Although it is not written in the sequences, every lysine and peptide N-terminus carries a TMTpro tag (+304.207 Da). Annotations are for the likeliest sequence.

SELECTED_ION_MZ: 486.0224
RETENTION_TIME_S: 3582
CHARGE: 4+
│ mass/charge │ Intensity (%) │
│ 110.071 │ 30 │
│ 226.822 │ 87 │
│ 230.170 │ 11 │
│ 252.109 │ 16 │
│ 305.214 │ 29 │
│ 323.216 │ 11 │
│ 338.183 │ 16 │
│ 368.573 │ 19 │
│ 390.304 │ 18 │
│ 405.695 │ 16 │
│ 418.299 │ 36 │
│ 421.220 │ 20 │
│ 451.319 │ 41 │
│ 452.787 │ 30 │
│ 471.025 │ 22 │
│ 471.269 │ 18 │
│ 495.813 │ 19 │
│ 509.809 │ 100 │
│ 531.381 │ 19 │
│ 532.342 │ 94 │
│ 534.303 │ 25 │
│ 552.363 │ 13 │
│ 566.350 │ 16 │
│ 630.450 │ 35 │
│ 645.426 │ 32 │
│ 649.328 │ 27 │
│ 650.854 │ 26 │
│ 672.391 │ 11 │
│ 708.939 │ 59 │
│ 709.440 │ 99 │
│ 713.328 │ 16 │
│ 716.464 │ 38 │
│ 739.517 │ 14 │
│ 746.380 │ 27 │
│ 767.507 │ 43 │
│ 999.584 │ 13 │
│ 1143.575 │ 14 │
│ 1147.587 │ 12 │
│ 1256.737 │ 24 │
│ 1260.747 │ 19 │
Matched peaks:
y2 +YR: 338.183
y5 +DLM(ox): 713.328
y6 2+ +P: 405.695
b1 +L: 418.299
b2 +I: 531.381
b3 +V: 630.450
b4 +H: 767.507
b5 2+ +H: 452.787
b6 2+ +N: 509.809
b7 2+ +L: 566.350
b9 2+ +PD: 672.391
y3-CH4SO: 421.220
y4-CH4SO: 534.303
y5-CH4SO: 649.328
y6-CH4SO: 746.380
a1: 390.304
a4: 739.517
immonium H: 110.071
tag ion: 305.214
Proposed peptide: LIVHHNLPDLM(ox)YR
Conf.: 0.99
PTMs: oxidation on M11
Chemical formula: C82[13C]7H142N22[15N]2O22S
Mass error: -1.1 ppm
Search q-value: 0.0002
Measured neutral mass: 1940.060 Da

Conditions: Proteins were proteolysed with trypsin. The instrument used was Orbitrap Fusion Lumos.